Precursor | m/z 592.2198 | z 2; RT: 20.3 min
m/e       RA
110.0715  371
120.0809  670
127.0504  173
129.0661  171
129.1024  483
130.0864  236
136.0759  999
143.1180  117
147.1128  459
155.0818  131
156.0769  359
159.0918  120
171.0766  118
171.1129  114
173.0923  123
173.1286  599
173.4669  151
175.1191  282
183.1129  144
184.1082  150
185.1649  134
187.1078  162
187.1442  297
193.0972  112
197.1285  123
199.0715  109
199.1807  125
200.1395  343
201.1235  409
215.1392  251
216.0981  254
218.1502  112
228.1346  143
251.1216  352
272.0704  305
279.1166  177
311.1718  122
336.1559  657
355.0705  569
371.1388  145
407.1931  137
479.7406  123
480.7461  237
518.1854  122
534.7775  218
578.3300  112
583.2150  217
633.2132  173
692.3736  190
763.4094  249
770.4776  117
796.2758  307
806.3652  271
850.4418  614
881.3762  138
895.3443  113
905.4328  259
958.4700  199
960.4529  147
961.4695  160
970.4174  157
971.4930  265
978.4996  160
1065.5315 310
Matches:
1. QC[Carbamidomethyl]VYDMC[Carbamidomethyl]AH (highly likely)
Theoretical neutral mass: 1182.4256 Da
Intensity explained: 20%
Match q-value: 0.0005
Precursor neutral mass: 1182.425 Da
Termini: one end was not made by the enzyme
Residues whose order the peaks leave open: Q1-C2, M6-A8
Peak annotations: 110.0715: Imm-H; 136.0759: Imm-Y; 156.0769: y(1); 272.0704: b(2)-NH3; 371.1388: b(3)-NH3; 518.1854: y(4); 583.2150: prec-H2O(2+); 633.2132: y(5); 796.2758: y(6); 895.3443: y(7)

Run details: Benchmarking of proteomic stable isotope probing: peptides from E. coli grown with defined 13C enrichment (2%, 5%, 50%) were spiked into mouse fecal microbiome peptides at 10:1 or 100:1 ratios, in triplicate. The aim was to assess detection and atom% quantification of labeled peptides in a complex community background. The sample: organism: mouse gut microbiome with Escherichia coli spike-in; material: feces peptides spiked with E. coli peptides; treatment: 13C-labeled E. coli peptide spike-in; dose: 2 atom% 13C. Protease used: trypsin. Fragmentation: HCD; instrument: Orbitrap Fusion.